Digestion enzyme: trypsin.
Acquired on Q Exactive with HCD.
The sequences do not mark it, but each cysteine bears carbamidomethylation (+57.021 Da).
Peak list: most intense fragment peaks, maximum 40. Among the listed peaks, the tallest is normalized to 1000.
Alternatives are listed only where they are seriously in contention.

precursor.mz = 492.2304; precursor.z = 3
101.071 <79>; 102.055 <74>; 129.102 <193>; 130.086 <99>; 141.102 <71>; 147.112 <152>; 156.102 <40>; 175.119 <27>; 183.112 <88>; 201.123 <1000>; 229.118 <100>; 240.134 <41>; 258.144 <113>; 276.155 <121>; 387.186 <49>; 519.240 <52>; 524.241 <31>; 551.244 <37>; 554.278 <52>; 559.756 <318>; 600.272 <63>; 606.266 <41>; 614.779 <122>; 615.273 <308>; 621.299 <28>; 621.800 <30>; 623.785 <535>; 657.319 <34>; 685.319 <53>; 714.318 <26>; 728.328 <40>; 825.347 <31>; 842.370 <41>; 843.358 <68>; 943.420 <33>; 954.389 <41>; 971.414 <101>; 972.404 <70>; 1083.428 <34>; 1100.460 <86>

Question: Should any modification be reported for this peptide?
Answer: No reportable modification.

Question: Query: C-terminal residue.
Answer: Lysine, i.e. K.

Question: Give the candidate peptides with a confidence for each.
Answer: DLQARDEQNEEK
Conf.: 0.99

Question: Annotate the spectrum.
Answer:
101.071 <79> imm. Q; 102.055 <74> imm. E; 129.102 <193> y1-18; 130.086 <99> y1-17; 141.102 <71> ?; 147.112 <152> y1; 156.102 <40> ?; 175.119 <27> ?; 183.112 <88> ?; 201.123 <1000> a2; 229.118 <100> b2; 240.134 <41> ?; 258.144 <113> y2-18; 276.155 <121> y2; 387.186 <49> y3-18; 519.240 <52> y4; 524.241 <31> y8^2; 551.244 <37> y9-17^2; 554.278 <52> ?; 559.756 <318> y9^2; 600.272 <63> b10^2; 606.266 <41> ?; 614.779 <122> y10-18^2; 615.273 <308> y10-17^2; 621.299 <28> ?; 621.800 <30> ?; 623.785 <535> y10^2; 657.319 <34> ?; 685.319 <53> ?; 714.318 <26> ?; 728.328 <40> ?; 825.347 <31> ?; 842.370 <41> ?; 843.358 <68> ?; 943.420 <33> ?; 954.389 <41> ?; 971.414 <101> ?; 972.404 <70> ?; 1083.428 <34> ?; 1100.460 <86> ?

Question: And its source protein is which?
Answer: Myosin-11 (MYH11, P35749), residues 1579 to 1590.

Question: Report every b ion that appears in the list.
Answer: b2 and b10.